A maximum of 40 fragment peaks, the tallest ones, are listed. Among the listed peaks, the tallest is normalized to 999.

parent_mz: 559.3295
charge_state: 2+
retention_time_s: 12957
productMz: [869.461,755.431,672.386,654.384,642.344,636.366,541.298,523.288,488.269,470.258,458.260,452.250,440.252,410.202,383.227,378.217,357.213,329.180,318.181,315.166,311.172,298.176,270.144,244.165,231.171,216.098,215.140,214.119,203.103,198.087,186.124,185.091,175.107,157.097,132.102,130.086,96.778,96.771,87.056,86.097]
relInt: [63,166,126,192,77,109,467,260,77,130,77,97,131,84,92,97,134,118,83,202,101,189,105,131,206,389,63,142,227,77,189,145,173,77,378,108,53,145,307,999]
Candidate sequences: {"TTLTAAITNVL": "very high"}
Modified residues: none
Molecular formula: C49H88N12O17
Error: +4.8 ppm
Share of listed intensity explained: 75%
Backbone bonds with an ion: 5 of 10
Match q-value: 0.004
Stretches of unproven order: L3-A5, A6-I7, T8-N9
Ion assignments: 86.097 is imm L/I; 541.298 is b6-H2O; 216.098 is internal TN; 132.102 is y1; 87.056 is imm N; 203.103 is b2; 231.171 is y2; 315.166 is internal TNV; 654.384 is b7-H2O; 298.176 is b3-H2O; 186.124 is internal NV-CO; 175.107 is a2; 755.431 is b8-H2O; 185.091 is b2-H2O; 214.119 is internal NV; 357.213 is internal LTAA; 470.258 is b5-H2O; 672.386 is b7; 329.180 is internal ITN; 311.172 is internal ITN-H2O; 198.087 is internal TN-H2O; 488.269 is b5; 215.140 is internal TL; 869.461 is b9-H2O

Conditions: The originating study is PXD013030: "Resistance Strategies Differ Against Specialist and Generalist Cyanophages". Recorded for this sample: organism: Synechococcus; treatment: cyanophage infection. Peptides were generated by digestion with trypsin. The instrument was Q Exactive, and the fragmentation method was HCD.